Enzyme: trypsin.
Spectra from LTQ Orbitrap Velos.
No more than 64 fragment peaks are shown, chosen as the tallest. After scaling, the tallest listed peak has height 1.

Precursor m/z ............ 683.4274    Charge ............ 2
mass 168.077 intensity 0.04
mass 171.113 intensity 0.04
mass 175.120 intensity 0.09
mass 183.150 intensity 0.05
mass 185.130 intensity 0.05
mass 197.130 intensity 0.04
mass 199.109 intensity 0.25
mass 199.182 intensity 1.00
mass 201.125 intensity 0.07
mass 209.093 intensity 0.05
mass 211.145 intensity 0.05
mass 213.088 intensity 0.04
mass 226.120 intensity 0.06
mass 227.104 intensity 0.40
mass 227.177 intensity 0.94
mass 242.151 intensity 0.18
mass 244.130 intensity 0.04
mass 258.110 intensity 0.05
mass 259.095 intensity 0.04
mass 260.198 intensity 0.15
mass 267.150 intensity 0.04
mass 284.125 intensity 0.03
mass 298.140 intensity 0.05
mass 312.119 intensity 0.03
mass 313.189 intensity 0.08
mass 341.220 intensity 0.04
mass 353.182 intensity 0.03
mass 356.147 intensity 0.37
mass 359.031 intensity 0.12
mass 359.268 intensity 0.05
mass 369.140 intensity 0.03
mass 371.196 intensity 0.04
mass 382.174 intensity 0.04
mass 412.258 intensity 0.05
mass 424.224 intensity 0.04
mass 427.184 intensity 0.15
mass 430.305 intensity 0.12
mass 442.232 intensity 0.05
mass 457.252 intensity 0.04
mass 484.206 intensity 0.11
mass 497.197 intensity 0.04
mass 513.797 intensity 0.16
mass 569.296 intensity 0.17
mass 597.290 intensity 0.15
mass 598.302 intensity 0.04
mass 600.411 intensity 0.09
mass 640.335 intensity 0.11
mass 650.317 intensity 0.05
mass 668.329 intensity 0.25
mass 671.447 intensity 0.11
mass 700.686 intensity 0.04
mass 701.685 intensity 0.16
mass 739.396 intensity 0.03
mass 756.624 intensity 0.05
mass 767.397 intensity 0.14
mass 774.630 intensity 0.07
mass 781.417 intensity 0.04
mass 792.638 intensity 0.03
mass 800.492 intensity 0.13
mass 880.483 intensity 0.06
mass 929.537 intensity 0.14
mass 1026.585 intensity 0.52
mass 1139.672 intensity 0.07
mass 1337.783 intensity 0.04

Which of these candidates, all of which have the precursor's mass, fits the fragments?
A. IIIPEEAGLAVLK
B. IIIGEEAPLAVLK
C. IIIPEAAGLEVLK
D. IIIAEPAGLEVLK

A

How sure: very high
Peak labels: 260.198 [y(2)+], 359.268 [y(3)+], 430.305 [y(4)+], 600.411 [y(6)+], 671.447 [y(7)+], 800.492 [y(8)+], 929.537 [y(9)+], 1026.585 [y(10)+], 513.797 [y(10)++], 1139.672 [y(11)+], 227.177 [b(2)+], 199.182 [a(2)+], 171.113 [internal GL], 183.150 [internal IP-CO], 185.130 [internal LA], 199.109 [internal PE-CO], 209.093 [internal PE-H2O], 211.145 [internal IP], 227.104 [internal PE], 242.151 [internal AGL], 258.110 [internal EAG], 259.095 [internal EE], 313.189 [internal AGLA], 341.220 [internal GLAV], 356.147 [internal PEE], 371.196 [internal EAGL], 427.184 [internal PEEA], 484.206 [internal PEEAG], 597.290 [internal PEEAGL]